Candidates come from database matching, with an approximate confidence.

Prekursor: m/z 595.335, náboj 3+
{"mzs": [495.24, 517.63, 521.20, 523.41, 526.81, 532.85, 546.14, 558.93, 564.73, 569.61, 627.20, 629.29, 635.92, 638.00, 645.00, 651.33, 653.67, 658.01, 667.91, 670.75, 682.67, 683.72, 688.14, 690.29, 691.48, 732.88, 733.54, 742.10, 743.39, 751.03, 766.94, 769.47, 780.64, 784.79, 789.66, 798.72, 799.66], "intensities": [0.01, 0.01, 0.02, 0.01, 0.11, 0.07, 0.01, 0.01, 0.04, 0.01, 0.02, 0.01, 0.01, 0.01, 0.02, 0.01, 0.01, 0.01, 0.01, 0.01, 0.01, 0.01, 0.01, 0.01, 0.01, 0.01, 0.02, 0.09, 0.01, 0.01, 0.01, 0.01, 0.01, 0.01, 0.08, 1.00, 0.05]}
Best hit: DERIVIATTRPETLLG - fairly confident
Matched intensity: 73%
Backbone bonds with an ion: 2 of 15
Protein's organism: Schizosaccharomyces pombe
Precursor neutral mass: 1782.983 Da
Residues whose order the peaks leave open: D1-T13, L15-G16
Interpreted peaks:
b14-H2O+++	526.81
b14+++	532.85
b13++	742.10
b14-H2O++	789.66
b14++	798.72

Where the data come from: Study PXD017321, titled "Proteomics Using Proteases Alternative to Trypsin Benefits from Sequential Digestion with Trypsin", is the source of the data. Sample: Schizosaccharomyces pombe OY26. Experimental condition: strain: oy26; material: whole cell lysate; extract: in-gel digest with AspN. Proteins were cut into peptides with Asp-N. Spectra from LTQ Orbitrap Elite, fragmentation method CID. Expect fragment mass errors of up to 0.5 m/z.